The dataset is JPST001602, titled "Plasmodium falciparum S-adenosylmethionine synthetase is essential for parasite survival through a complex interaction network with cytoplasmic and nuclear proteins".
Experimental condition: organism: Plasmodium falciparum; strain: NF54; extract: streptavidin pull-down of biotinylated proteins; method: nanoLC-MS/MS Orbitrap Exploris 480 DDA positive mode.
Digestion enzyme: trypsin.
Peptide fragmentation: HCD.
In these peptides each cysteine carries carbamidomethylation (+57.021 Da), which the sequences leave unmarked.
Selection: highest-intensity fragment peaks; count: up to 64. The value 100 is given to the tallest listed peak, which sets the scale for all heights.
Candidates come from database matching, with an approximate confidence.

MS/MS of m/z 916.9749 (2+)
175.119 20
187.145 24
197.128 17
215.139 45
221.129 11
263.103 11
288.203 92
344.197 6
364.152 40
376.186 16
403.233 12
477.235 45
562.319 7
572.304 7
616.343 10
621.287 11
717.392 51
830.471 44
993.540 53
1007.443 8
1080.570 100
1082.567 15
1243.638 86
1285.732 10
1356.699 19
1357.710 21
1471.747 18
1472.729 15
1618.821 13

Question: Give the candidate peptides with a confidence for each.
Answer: ITFDLYSYITNVDIR
Posterior probability: 99%
Other candidates: nothing close

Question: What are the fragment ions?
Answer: y(1) = 175.119, a(2) = 187.145, b(2)-H2O = 197.128, b(2) = 215.139, FD internal = 263.103, y(2) = 288.203, b(3)-H2O = 344.197, TFD internal = 364.152, FDL internal = 376.186, y(3) = 403.233, b(4) = 477.235, b(5)-H2O = 572.304, y(5) = 616.343, y(6) = 717.392, y(7) = 830.471, y(8) = 993.540, y(9) = 1080.570, y(10) = 1243.638, y(12) = 1471.747, y(13) = 1618.821

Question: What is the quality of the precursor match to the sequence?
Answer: theoretical_mz=916.9751; error=-0.2 ppm.

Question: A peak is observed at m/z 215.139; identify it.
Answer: The ion b(2) accounts for m/z 215.139: the first 2 residues (IT), charge 1+.